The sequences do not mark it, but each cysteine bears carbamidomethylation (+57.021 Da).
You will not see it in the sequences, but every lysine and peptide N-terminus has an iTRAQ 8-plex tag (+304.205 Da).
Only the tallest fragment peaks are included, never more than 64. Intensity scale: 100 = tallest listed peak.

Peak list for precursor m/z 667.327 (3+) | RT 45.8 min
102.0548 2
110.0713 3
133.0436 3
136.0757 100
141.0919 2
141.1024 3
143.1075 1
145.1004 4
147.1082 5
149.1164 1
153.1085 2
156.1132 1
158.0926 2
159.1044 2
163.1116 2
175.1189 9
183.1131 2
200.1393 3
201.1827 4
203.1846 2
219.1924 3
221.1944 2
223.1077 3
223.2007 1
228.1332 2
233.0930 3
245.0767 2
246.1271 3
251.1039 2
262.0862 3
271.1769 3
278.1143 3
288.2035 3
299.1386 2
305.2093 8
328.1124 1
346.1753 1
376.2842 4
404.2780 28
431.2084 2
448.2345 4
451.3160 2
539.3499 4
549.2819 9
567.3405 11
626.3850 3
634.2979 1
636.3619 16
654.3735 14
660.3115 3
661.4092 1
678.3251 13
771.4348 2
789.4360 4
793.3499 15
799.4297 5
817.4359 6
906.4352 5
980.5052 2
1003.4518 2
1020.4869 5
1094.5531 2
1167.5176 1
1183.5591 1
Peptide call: VYSYYNLDETCIR
Conf.: 99%
Competing matches: none
Molecular formula: C82[13C]7H134N21[15N]O28S | Monoisotopic mass: 1998.9664 Da | Matched intensity: 81% | Backbone bonds with an ion: 12 of 12 | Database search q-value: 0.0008 | Measured neutral mass: 1998.959 Da
Annotated peaks:
ion	m/z
imm. Y	136.0757
b1	404.2780
b3-H2O	636.3619
y6	793.3499
b3	654.3735
y5	678.3251
b2	567.3405
y1	175.1189
y4	549.2819
b4	817.4359
y7	906.4352
b4-H2O	799.4297
y8	1020.4869
a1	376.2842
y3	448.2345
a2	539.3499
y2	288.2035
YS-CO internal	223.1077
imm. C(cam)	133.0436
a3	626.3850
y5-H2O	660.3115
NL-CO internal	200.1393
YS-H2O internal	233.0930
TC internal	262.0862
YN internal	278.1143
y2-NH3	271.1769
y8-NH3	1003.4518
b5	980.5052
y1-NH3	158.0926
y3-NH3	431.2084
b6	1094.5531
imm. E	102.0548
YS internal	251.1039
DE internal	245.0767
NL internal	228.1332
y9	1183.5591

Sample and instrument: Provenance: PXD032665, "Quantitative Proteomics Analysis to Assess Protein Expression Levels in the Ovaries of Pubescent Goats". Material from Capra hircus was analysed. The protein sample was treated with trypsin for digestion. Analysis was carried out on Q Exactive HF.